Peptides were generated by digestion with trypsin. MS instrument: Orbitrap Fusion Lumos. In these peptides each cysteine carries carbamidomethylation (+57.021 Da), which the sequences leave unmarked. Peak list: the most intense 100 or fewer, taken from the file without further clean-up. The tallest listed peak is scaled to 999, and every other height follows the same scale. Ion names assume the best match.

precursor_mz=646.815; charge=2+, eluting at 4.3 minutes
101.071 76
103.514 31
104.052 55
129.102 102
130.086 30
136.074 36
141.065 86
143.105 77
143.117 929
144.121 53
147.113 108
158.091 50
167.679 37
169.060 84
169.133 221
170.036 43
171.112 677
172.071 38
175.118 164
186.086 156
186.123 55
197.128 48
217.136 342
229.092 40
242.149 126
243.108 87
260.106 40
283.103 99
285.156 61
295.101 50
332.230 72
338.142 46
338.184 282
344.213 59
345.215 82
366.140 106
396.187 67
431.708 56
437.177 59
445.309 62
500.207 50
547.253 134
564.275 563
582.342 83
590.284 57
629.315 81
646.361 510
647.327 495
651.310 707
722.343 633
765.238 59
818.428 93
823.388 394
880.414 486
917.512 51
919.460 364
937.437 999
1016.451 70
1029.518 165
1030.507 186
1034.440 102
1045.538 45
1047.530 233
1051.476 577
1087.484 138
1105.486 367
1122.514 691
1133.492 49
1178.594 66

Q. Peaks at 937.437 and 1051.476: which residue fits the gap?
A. The spacing of 114.039 matches asparagine (N), whose residue mass is 114.043.

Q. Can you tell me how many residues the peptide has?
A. It contains 13 residues.

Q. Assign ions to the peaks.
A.
y1 +R 175.118
y2 +Y 338.184
y4 +PE 564.275
y5 +S 651.310
y6 +A 722.343
y7 +T 823.388
y8 +G 880.414
y9 +G 937.437
y10 +N 1051.476
y11 +A 1122.514
b2 +AV 171.112
b3 +A 242.149
y1-17 158.091
y4-17 547.253
y8-18^2 431.708
y11-17 1105.486
b5-17 396.187
a2 143.117
NG internal 172.071
AN internal 186.086
NGG internal 229.092
ANG internal 243.108
VAN internal 285.156
imm(Y) 136.074
a2 isotope 144.121

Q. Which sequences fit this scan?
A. AVANGGTASPEYR (almost certain)